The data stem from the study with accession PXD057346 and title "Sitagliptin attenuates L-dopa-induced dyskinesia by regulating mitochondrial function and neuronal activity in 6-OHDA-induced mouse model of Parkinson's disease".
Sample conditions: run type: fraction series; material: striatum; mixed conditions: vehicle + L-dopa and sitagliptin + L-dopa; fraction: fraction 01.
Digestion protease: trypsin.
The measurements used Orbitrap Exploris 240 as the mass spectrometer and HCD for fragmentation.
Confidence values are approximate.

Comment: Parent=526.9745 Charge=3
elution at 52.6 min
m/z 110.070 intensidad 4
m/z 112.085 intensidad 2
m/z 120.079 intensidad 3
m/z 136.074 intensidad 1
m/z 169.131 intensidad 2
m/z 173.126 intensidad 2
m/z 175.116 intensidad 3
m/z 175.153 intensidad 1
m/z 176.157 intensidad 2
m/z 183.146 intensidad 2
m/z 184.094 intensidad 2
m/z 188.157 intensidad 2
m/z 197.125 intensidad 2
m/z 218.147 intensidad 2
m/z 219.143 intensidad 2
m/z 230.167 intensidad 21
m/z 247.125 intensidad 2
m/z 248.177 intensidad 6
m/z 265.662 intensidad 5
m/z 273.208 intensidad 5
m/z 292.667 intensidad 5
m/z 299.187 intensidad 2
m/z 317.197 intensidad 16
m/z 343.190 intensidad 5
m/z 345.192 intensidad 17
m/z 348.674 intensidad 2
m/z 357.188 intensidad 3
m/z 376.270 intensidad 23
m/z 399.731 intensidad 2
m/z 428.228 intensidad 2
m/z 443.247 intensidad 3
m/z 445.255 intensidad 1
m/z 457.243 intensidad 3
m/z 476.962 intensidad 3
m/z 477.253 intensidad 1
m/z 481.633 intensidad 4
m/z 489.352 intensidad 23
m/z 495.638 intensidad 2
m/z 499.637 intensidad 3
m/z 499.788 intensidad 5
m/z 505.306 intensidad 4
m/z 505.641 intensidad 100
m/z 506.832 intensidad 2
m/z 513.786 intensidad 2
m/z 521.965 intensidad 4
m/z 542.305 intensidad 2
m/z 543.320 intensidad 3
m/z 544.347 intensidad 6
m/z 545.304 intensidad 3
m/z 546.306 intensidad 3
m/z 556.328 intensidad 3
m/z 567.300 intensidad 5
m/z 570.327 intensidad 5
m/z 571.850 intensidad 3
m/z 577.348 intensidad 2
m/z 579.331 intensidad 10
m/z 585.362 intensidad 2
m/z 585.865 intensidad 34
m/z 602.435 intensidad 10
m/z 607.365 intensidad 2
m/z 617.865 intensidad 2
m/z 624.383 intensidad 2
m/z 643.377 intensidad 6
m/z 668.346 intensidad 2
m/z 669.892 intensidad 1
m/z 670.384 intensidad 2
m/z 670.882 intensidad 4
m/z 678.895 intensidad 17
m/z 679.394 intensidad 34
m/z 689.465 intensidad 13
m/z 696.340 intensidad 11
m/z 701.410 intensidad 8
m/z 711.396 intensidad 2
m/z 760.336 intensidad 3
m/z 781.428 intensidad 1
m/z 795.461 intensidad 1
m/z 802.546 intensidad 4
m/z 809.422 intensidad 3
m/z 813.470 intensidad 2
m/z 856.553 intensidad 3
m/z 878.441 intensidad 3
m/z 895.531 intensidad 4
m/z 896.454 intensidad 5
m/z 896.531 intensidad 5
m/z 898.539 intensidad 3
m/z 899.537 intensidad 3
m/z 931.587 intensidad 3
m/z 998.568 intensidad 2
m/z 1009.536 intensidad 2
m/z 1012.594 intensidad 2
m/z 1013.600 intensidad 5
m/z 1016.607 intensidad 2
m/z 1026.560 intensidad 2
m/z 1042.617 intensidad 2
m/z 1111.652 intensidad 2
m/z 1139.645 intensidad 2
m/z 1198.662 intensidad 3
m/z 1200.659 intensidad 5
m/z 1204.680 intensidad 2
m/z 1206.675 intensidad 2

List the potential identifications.
(tmt)-DM(ox)RELSLLK(tmt), secure, 99%

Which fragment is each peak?
505.641,parent-CH4SO^3
585.865,y8-CH4SO^2
489.352,y2
376.270,y1
230.167,intact tag
345.192,b1
317.197,a1
689.465,y4
602.435,y3
544.347,y7^2
802.546,y5
931.587,y6
760.336,b4-NH3
1026.560,b7-CH4SO
428.228,b2-CH4SO
1139.645,b8-CH4SO
112.085,immonium R-NH3
617.865,y8^2

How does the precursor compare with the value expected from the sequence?
By calculation the m/z is 526.9812, which means an error of -12.6 ppm.

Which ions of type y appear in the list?
y1, y2, y3, y4, y5, y6, y7 and y8.

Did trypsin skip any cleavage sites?
1, after R3.

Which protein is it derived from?
Guanine nucleotide exchange factor VAV3 (Vav3, Q9R0C8), residues 803 to 811.